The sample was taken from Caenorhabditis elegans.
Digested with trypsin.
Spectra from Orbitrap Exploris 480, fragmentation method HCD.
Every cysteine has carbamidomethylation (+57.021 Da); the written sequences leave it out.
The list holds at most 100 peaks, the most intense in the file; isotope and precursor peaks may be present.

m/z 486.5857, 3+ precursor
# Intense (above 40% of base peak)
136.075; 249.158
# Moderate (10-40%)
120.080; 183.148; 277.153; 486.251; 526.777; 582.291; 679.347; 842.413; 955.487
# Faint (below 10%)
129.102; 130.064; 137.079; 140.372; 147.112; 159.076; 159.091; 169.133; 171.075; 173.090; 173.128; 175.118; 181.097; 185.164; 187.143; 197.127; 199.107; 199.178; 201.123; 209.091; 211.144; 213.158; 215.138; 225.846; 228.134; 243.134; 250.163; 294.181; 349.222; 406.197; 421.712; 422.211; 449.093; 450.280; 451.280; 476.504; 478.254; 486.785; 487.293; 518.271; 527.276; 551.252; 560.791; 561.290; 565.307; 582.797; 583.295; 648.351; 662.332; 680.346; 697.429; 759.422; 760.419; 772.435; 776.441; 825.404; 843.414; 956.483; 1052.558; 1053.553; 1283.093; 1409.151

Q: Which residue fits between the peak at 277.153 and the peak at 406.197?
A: The gap comes to 129.044. The residue that fits is glutamate (E), residue mass 129.043.

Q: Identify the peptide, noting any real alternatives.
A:
1. YLEPLYNDFRK, 99%

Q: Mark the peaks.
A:
- 120.080: Imm-F
- 129.102: y1-H2O
- 136.075: Imm-Y
- 137.079: Imm-Y isotope
- 147.112: y1
- 183.148: int(PL-CO)
- 211.144: int(PL)
- 215.138: int(LE-CO)
- 243.134: int(LE)
- 249.158: a2
- 250.163: a2 isotope
- 277.153: b2
- 406.197: b3
- 421.712: y6 2+
- 422.211: y6 2+ isotope
- 450.280: y3
- 451.280: y3 isotope
- 478.254: y7 2+
- 518.271: y8-NH3 2+
- 526.777: y8 2+
- 527.276: y8 2+ isotope
- 565.307: y4
- 582.291: y9-H2O 2+
- 582.797: y9-H2O 2+ isotope
- 583.295: y9-H2O 2+ 2nd isotope
- 662.332: y5-NH3
- 679.347: y5
- 680.346: y5 isotope
- 825.404: y6-NH3
- 842.413: y6
- 843.414: y6 isotope
- 955.487: y7
- 956.483: y7 isotope
- 1052.558: y8
- 1053.553: y8 isotope

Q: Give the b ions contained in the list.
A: b2 and b3.

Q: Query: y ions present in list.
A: y1, y3, y4, y5, y6, y7 and y8.

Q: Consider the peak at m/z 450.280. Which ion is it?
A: The peak at m/z 450.280 comes from y3, that is, the last 3 residues (FRK), charge 1+.